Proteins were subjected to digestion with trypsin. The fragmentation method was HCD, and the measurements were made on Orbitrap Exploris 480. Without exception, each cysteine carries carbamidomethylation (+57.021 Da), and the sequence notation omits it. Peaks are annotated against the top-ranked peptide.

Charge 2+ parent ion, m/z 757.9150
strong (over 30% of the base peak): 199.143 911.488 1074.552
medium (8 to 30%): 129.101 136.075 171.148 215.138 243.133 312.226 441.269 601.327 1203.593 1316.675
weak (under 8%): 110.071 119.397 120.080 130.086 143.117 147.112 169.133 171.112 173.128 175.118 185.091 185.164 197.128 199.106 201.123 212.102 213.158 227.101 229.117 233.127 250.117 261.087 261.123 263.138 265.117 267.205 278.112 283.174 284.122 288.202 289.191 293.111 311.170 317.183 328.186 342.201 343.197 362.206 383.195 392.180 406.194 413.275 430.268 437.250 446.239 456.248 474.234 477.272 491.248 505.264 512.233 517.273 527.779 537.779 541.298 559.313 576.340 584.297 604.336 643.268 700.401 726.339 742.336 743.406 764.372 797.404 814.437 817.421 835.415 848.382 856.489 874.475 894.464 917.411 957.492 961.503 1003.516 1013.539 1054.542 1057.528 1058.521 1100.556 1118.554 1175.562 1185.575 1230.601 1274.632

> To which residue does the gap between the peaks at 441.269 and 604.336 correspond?
The gap is 163.067, which matches tyrosine (Y), residue mass 163.063.

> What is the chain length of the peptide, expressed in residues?
Residues: 13.

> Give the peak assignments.
y1: 175.118
y2: 288.202
y5: 601.327
y6: 700.401
y7: 814.437
y8: 911.488
y8++: 456.248
y9: 1074.552
y9++: 537.779
y10: 1203.593
y11: 1316.675
b2: 199.143
b3: 312.226
b4: 441.269
b5: 604.336
y5-NH3: 584.297
y8-NH3: 894.464
y9-NH3: 1057.528
y10-H2O: 1185.575
a2: 171.148
a4: 413.275
a5: 576.340
internal-VP-CO: 169.133
internal-PS: 185.091
internal-VL-CO: 185.164
internal-VP: 197.128
internal-PN: 212.102
internal-VL: 213.158
internal-LE-CO: 215.138
internal-YP-CO: 233.127
internal-LE: 243.133
internal-YP: 261.123
internal-EY-CO: 265.117
internal-EY: 293.111
internal-PNV: 311.170
internal-VLE: 342.201
internal-LEY: 406.194
internal-YPNV: 474.234
internal-VLEY: 505.264
immonium Y: 136.075

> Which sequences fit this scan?
VVLEYPNVPSELR, probability 99%

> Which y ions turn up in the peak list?
y1, y2, y5, y6, y7, y8, y9, y10 and y11.

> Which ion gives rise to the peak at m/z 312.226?
The peak at m/z 312.226 belongs to b3, i.e. the first 3 residues (VVL), charge 1+.

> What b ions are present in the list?
b2, b3, b4 and b5.

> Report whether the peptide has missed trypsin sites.
No missed sites.